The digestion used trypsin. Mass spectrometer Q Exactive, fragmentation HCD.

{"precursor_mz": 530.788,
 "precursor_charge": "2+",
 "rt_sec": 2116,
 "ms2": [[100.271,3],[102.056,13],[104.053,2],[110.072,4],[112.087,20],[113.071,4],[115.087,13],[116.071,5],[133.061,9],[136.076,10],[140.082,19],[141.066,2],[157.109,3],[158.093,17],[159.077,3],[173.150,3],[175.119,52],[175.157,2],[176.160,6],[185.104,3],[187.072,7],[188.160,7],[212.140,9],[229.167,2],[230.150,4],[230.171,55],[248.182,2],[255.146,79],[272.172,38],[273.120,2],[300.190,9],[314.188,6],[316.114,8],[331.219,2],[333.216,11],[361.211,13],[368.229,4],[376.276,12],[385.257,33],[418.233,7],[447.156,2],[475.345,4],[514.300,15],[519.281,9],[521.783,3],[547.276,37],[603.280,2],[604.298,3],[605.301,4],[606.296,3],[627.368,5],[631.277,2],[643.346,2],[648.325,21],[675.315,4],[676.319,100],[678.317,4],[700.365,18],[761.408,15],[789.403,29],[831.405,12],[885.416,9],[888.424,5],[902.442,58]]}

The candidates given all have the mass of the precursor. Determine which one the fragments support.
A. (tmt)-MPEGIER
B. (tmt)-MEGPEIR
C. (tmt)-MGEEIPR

C; (tmt)-MGEEIPR. The number of matched b and y ions is 3 for A, 5 for B and 11 for C.

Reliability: 99%
What each peak is: immonium E at 102.056; immonium M at 104.053; immonium R-NH3 at 112.087; y1-H2O at 157.109; y1-NH3 at 158.093; internal GE-CO at 159.077; y1 at 175.119; internal GE at 187.072; intact tag at 230.171; y2-NH3 at 255.146; y2 at 272.172; internal GEE at 316.114; a1 at 333.216; b1 at 361.211; y3-NH3 at 368.229; y3 at 385.257; b2 at 418.233; y4 at 514.300; a3 at 519.281; precursor-H2O^2 at 521.783; b3 at 547.276; y5 at 643.346; a4 at 648.325; b4 at 676.319; y6 at 700.365; a5 at 761.408; b5 at 789.403